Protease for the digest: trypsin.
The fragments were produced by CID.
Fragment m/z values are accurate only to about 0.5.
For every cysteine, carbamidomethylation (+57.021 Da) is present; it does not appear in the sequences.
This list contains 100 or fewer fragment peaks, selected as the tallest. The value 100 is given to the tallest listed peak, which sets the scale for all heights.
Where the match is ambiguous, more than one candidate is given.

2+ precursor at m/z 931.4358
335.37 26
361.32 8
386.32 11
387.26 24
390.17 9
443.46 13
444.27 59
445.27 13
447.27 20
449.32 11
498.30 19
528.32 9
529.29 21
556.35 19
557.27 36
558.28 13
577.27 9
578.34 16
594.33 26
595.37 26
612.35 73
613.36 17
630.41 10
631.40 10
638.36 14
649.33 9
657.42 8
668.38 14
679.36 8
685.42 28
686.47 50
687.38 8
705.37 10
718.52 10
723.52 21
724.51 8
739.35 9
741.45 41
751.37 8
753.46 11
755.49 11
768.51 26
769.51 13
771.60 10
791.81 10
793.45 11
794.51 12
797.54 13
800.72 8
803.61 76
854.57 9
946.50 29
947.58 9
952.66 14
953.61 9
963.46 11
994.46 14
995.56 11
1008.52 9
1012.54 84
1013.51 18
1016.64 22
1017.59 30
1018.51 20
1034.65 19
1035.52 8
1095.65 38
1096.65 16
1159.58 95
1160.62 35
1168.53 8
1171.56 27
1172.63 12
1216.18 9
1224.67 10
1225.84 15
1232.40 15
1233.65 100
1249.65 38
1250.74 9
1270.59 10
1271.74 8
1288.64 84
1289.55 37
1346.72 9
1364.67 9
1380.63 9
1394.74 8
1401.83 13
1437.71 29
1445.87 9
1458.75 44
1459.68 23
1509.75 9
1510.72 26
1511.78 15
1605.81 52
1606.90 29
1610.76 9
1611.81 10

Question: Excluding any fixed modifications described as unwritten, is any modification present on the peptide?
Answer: Modified: yes (oxidation on M7).

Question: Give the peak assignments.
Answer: 1233.65 is b11-NH3 | 1159.58 is y10 | 1012.54 is y9 | 1288.64 is y11 | 803.61 is y14++ | 612.35 is y5 | 444.27 is b4-NH3 | 1605.81 is y14 | 1458.75 is y13 | 741.45 is y6 | 1289.55 is y11 isotope | 557.27 is b5-NH3 | 1160.62 is y10 isotope | 1606.90 is y14 isotope | 946.50 is b8-NH3 | 685.42 is b6-H2O | 594.33 is y5-H2O | 335.37 is y3 | 1510.72 is b13-NH3 | 387.26 is b3-NH3 | 1459.68 is y13 isotope | 1016.64 is b9-H2O | 1034.65 is b9 | 498.30 is y4 | 556.35 is b5-H2O | 1013.51 is y9 isotope | 613.36 is y5 isotope | 1511.78 is b13-NH3 isotope | 445.27 is b4-NH3 isotope | 558.28 is b5-NH3 isotope | 1401.83 is y12 | 386.32 is b3-H2O | 963.46 is b8 | 1270.59 is y11-H2O | 947.58 is b8-NH3 isotope | 1610.76 is b14-H2O | 1346.72 is b12-H2O | 1364.67 is b12 | 1509.75 is b13-H2O | 1271.74 is y11-H2O isotope | 1035.52 is b9 isotope

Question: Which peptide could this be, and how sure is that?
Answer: QQFGLEM[Oxidation]IASENYTSK
Chance of being right: 99%